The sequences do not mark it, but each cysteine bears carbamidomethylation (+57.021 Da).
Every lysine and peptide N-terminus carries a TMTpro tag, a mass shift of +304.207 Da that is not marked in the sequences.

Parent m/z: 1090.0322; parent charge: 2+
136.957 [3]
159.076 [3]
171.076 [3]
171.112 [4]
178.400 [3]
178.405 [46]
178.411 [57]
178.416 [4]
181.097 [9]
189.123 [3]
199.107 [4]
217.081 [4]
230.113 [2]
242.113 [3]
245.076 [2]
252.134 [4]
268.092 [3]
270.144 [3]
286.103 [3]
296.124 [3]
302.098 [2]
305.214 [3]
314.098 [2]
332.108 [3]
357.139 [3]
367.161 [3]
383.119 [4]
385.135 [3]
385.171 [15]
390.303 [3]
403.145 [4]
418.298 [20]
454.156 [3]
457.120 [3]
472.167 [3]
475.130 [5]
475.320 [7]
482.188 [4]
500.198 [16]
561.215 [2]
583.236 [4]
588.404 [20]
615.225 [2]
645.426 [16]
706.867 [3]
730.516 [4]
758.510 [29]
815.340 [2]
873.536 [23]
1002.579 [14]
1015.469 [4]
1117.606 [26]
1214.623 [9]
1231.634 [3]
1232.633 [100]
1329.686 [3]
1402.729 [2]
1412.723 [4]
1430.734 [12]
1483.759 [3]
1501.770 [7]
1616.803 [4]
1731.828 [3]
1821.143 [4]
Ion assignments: 189.12 = y2, 418.30 = b1, 475.32 = b2, 588.40 = b3, 645.43 = b4, 758.51 = b5, 873.54 = b6, 1002.58 = b7, 1117.61 = b8, 1232.63 = b9, 1329.69 = b10, 1430.73 = b11, 1501.77 = b12, 1616.80 = b13, 1731.83 = b14, 171.11 = y2-18, 1214.62 = b9-18, 1412.72 = b11-18, 1483.76 = b12-18, 390.30 = a1, 730.52 = a5, 159.08 = int SA, 181.10 = int PT-18, 199.11 = int PT, 217.08 = int DT, 230.11 = int SAA, 245.08 = int DE, 252.13 = int PTA-18, 270.14 = int PTA, 302.10 = int ADD, 314.10 = int DDT-18, 332.11 = int DDT, 385.17 = int DPTA, 403.15 = int TADD, 475.13 = int DEDD, 500.20 = int PTADD, 305.21 = intact tag
Possible sequences:
1. LGLGIDEDDPTADDTSAAV (99%)
Modifications: only the fixed ones; Chemical formula: C85[13C]7H148N20[15N]2O38; Calculated mass: 2178.0500 Da; Precursor error: -0.1 ppm; Share of listed intensity explained: 69%; Bond coverage: 15 of 18; Source protein: Heat shock protein HSP 90-alpha (HSP90AA1, P07900); Location: 694-712; Order not shown by the fragments: T15-A17, A18-V19

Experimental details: The sample was obtained from Homo sapiens. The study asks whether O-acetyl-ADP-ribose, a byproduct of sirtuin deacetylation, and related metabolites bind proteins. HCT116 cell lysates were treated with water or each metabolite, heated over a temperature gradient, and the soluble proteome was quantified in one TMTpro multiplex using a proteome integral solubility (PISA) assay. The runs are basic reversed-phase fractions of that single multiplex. The sample: strain: HCT116; material: cell lysate; extract: soluble fraction after 48-58 °C heat gradient; multiplexed treatments: water control, O-acetyl-ADP-ribose, ADP-ribose, nicotinamide, NAD, AMP (1 mM each). Digestion of the proteins employed trypsin. Instrument: Orbitrap Fusion Lumos, HCD.